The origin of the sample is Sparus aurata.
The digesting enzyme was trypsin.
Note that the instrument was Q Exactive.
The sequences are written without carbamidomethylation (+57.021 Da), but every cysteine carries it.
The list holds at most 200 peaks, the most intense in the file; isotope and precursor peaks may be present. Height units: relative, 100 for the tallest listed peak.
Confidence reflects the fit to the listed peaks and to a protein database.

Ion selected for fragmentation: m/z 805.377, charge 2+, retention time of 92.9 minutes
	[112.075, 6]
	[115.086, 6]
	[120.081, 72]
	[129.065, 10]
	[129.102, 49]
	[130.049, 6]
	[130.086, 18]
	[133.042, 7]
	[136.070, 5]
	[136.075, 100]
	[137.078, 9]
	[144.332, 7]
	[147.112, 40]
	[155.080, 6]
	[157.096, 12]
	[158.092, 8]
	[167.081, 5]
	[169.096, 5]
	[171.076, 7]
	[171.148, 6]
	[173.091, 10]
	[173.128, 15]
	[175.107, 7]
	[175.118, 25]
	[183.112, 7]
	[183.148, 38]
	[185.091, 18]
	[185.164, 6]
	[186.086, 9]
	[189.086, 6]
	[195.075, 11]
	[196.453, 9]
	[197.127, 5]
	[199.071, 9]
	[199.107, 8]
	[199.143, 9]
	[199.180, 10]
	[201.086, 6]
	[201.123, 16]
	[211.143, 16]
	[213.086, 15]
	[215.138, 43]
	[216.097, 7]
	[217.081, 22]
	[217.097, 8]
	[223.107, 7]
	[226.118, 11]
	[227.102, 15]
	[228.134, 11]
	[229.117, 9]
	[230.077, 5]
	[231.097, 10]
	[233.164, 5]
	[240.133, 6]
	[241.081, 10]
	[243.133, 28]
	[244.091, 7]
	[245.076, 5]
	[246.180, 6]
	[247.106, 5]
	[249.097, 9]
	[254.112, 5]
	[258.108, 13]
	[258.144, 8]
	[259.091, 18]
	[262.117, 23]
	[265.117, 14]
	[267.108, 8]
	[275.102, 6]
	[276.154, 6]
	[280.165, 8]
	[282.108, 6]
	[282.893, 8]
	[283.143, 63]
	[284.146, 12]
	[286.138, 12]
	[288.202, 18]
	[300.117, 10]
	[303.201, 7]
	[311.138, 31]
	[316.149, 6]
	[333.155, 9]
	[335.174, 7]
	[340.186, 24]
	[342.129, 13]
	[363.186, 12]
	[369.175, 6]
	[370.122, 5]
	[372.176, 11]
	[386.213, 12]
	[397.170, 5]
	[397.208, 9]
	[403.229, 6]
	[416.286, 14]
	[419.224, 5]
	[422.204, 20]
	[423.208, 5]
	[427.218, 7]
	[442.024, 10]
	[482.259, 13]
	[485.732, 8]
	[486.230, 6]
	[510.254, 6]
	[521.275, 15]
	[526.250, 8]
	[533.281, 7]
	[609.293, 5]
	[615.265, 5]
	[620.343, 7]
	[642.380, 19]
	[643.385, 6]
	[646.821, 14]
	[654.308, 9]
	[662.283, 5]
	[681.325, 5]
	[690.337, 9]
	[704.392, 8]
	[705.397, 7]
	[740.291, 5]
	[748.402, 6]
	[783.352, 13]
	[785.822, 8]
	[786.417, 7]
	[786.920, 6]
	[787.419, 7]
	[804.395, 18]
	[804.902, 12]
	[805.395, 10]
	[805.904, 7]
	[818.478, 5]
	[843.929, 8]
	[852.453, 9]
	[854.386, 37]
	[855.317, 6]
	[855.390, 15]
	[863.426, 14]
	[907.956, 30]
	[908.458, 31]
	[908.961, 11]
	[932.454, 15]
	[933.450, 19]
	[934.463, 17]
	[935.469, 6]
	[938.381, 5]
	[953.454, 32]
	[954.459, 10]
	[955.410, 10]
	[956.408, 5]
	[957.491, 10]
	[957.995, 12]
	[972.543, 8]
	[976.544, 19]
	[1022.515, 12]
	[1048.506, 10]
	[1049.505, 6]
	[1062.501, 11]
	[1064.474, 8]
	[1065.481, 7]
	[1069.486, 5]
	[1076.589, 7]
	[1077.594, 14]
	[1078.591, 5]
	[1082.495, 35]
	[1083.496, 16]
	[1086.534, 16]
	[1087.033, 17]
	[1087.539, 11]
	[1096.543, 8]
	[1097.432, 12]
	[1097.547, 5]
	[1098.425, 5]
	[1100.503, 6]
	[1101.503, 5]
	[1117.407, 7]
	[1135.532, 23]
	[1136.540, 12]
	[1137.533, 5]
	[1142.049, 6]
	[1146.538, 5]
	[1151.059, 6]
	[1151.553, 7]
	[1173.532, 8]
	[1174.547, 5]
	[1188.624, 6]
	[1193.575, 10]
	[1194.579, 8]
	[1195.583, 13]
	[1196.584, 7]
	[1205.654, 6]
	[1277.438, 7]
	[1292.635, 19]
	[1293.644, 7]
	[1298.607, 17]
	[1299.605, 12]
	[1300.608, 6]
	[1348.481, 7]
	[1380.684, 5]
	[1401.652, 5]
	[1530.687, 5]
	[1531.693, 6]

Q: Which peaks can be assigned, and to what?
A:
| m/z | ion |
|---|---|
| 129.102 | y(1)-H2O |
| 130.086 | y(1)-NH3 |
| 136.075 | imm Y |
| 137.078 | imm Y 13C |
| 147.112 | y(1) |
| 213.086 | b(2)-H2O |
| 231.097 | b(2) |
| 258.144 | y(2)-H2O |
| 276.154 | y(2) |
| 286.138 | TSP internal |
| 300.117 | b(3)-H2O |
| 340.186 | PIE internal |
| 363.186 | y(3) |
| 397.170 | b(4)-H2O |
| 427.218 | SPIE internal |
| 510.254 | b(5)-H2O |
| 526.250 | y(4) |
| 646.821 | y(11)^2 |
| 654.308 | y(5) |
| 681.325 | y(12)-H2O^2 |
| 690.337 | y(12)^2 |
| 783.352 | y(6) |
| 854.386 | y(7) |
| 855.390 | y(7) 13C |
| 953.454 | y(8) |
| 954.459 | y(8) 13C |
| 1082.495 | y(9) |
| 1083.496 | y(9) 13C |
| 1195.583 | y(10) |
| 1196.584 | y(10) 13C |
| 1292.635 | y(11) |
| 1293.644 | y(11) 13C |

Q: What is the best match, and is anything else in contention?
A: ETSPIEVAEQYSEK
ID confidence: fairly high
Alternative assignments: -

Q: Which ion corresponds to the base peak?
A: The signal at m/z 136.075 corresponds to imm Y, namely the immonium ion of tyrosine.

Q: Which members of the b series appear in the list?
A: b2.